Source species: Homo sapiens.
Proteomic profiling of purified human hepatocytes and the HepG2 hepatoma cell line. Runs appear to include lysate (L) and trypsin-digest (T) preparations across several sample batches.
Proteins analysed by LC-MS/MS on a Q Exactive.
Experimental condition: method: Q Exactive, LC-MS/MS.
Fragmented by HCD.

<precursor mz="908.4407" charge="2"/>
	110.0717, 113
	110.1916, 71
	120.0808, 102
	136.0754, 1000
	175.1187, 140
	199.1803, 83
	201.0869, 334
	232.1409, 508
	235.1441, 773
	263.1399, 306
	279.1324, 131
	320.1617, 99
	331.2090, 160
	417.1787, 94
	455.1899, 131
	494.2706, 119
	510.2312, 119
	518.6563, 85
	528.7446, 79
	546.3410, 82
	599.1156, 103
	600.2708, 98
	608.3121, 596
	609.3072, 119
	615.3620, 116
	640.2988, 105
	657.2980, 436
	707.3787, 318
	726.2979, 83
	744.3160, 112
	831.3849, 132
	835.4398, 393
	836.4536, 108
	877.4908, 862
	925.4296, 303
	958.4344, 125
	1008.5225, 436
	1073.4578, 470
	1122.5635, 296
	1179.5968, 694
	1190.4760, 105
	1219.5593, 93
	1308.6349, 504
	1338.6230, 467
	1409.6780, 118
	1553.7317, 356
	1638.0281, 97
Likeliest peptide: VYGSTEGNMGLVNYVGR (99%)
Mods: none
Elemental formula: C78H122N22O26S
Calculated monoisotopic mass: 1814.8621 Da
Precursor mass error: +2.6 ppm
Share of listed intensity explained: 60%
Backbone bonds with an ion: 14 of 16
Source protein: Long-chain fatty acid transport protein 5 (SLC27A5, Q9Y2P5)
Residues: 431-447
Species: Homo sapiens
Observed mass: 1814.867 Da
Fragment matches:
m/z 136.0754: imm Y
m/z 877.4908: y8
m/z 235.1441: a2
m/z 1179.5968: y11
m/z 608.3121: y5
m/z 232.1409: y2
m/z 1308.6349: y12
m/z 1008.5225: y9
m/z 1553.7317: y15
m/z 707.3787: y6
m/z 263.1399: b2
m/z 1122.5635: y10
m/z 331.2090: y3
m/z 175.1187: y1
m/z 494.2706: y4
m/z 1409.6780: y13
m/z 320.1617: b3